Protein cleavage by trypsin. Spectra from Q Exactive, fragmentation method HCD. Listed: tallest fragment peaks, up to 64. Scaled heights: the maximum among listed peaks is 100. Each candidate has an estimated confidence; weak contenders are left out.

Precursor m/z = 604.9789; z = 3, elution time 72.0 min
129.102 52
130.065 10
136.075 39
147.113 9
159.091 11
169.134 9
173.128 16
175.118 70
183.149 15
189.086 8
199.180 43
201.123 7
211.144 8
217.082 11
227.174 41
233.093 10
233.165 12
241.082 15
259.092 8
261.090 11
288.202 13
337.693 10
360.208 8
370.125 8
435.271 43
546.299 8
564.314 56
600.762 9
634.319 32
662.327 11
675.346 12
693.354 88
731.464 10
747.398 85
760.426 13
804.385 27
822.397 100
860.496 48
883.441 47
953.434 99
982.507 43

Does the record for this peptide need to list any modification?
Yes, namely a diglycine remnant of ubiquitin on K2.

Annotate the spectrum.
175.118 is y1 | 288.202 is y2 | 435.271 is y3 | 564.314 is y4 | 693.354 is y5 | 822.397 is y6 | 953.434 is y7 | 634.319 is b4 | 747.398 is b5 | 860.496 is b6 | 546.299 is y4-18 | 675.346 is y5-18 | 804.385 is y6-18 | 199.180 is int(LL-28) | 227.174 is int(LL) | 233.093 is int(ME-28) | 241.082 is int(EE-18) | 259.092 is int(EE) | 261.090 is int(ME) | 136.075 is imm Y

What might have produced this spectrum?
IK[+114.0429]DYLLMEEEFIR (prob. 99%)